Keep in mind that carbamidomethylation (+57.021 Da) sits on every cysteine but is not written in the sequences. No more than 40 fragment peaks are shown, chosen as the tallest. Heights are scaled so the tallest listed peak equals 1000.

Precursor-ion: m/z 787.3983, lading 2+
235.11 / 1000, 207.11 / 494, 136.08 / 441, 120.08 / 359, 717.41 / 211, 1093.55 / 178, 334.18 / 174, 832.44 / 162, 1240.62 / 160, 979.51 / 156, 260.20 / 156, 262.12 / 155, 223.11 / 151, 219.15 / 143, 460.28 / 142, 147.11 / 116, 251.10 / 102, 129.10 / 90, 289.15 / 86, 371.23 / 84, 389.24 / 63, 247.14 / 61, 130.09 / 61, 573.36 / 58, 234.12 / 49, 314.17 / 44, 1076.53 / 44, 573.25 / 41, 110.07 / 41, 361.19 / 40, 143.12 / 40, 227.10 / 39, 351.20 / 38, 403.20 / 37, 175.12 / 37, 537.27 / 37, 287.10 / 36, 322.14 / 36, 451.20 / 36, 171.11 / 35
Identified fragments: y1 +K (147.11) | y2 +L (260.20) | y3 +E (389.24) | y4 +A (460.28) | y5 +L (573.36) | y7 +GS (717.41) | y8 +D (832.44) | y9 +F (979.51) | y10 +N (1093.55) | y11 +F (1240.62) | b2 +YA (235.11) | b3 +V (334.18) | y1-H2O (129.10) | y1-NH3 (130.09) | y3-H2O (371.23) | y10-NH3 (1076.53) | a2 (207.11) | internal AV-CO (143.12) | internal AV (171.11) | internal VF-CO (219.15) | internal FN-CO (234.12) | internal VF (247.14) | internal FN (262.12) | internal LAE (314.17) | internal VFN (361.19) | imm. F (120.08) | imm. Y (136.08)
Possible identities: {"YAVFNFDGSLAELK": "99%"}
Modified residues: none
Monoisotopic mass: 1572.7824 Da
Precursor mass error: -0.2 ppm
Bonds covered: 11 of 13
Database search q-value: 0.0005
Measured neutral mass: 1572.782 Da

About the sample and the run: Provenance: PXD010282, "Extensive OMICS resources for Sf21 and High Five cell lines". The study's record names Spodoptera frugiperda and Trichoplusia ni. Sample conditions: strain: Sf21; material: cells; extract: tryptic peptides, high pH reversed-phase prefractionated; method: MaxQuant Andromeda peak list, HCD FTMS. Enzyme: trypsin. Processing: isotope clusters collapsed and converted to charge 1; other peaks left as measured.